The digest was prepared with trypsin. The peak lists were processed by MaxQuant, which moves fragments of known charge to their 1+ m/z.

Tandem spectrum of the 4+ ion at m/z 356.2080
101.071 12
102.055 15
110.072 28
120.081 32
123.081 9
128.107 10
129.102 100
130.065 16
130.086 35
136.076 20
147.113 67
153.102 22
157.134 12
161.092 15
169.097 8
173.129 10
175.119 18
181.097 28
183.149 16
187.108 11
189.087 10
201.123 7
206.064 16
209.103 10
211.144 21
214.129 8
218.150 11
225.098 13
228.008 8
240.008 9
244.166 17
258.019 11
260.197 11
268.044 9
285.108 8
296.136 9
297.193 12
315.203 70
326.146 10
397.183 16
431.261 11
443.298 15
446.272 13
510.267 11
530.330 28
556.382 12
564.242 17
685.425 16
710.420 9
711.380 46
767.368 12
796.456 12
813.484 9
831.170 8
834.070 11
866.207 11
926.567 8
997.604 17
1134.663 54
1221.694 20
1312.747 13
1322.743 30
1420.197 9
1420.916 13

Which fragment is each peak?
129.102 -> y1-H2O, 315.203 -> y3, 147.113 -> y1, 1134.663 -> y10, 130.086 -> y1-NH3, 1322.743 -> y12, 110.072 -> H immonium, 1221.694 -> y11, 997.604 -> y9, 397.183 -> TSHA internal, 685.425 -> y6, 102.055 -> E immonium, 443.298 -> y4, 796.456 -> y7-NH3, 297.193 -> y3-H2O, 556.382 -> y5, 101.071 -> Q immonium, 218.150 -> y2, 173.129 -> a2, 326.146 -> TSH internal, 813.484 -> y7, 296.136 -> SHA internal, 926.567 -> y8, 201.123 -> b2

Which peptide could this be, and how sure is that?
* VTSHALQELKPAK [99%]

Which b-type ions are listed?
b2.

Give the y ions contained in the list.
y1, y2, y3, y4, y5, y6, y7, y8, y9, y10, y11 and y12.

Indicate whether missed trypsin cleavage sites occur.
None were missed.

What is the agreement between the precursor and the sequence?
The calculated value is m/z 356.2082, and the resulting error is -0.6 ppm.